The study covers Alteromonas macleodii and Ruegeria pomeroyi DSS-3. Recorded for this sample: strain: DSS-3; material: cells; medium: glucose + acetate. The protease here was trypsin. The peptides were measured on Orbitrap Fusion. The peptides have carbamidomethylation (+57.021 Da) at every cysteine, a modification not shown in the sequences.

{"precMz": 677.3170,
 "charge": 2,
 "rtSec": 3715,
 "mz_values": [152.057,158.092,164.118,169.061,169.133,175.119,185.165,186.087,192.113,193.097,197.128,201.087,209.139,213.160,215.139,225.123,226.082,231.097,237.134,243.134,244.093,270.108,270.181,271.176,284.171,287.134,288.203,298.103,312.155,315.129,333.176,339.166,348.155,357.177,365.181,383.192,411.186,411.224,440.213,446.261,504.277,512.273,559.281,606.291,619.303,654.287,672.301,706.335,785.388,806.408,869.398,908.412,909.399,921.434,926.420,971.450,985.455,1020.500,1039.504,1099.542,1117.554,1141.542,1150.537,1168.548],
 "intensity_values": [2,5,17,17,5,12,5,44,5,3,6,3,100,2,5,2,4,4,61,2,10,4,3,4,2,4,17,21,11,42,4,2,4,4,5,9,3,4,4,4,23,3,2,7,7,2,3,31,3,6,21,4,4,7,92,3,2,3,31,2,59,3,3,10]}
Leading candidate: ANELGYSDSEIR
P(correct): 99%
Elemental formula: C56H88N16O23
Precursor error: -1.0 ppm
Matched intensity: 53%
Species: Ruegeria pomeroyi
Precursor neutral mass: 1352.619 Da
Order taken from the database: A1-N2, S9-E10
Annotated peaks: 158.092 [a2+]; 169.061 [b2-NH3+]; 175.119 [y1+]; 186.087 [b2+]; 215.139 [int EL-CO]; 225.123 [int EL-H2O]; 226.082 [int NE-H2O]; 243.134 [int EL]; 244.093 [int NE]; 271.176 [y2-NH3+]; 287.134 [a3+]; 288.203 [y2+]; 298.103 [b3-NH3+]; 315.129 [b3+]; 339.166 [int NEL-H2O]; 357.177 [int NEL]; 411.186 [b4-NH3+]; 504.277 [y4+]; 619.303 [y5+]; 706.335 [y6+]; 869.398 [y7+]; 908.412 [y8-H2O+]; 909.399 [y8-NH3+]; 926.420 [y8+]; 1039.504 [y9+]; 1150.537 [y10-H2O+]; 1168.548 [y10+]
Another precursor seems to contribute: HVPVDVTCLGEK, charge 2, m/z 677.34; its peaks: 237.134 [b2+]; 333.176 [y3+]; 446.261 [y4+]; 606.291 [y5+]; 806.408 [y7+]; 921.434 [y8+]; 1020.500 [y9+]; 1117.554 [y10+]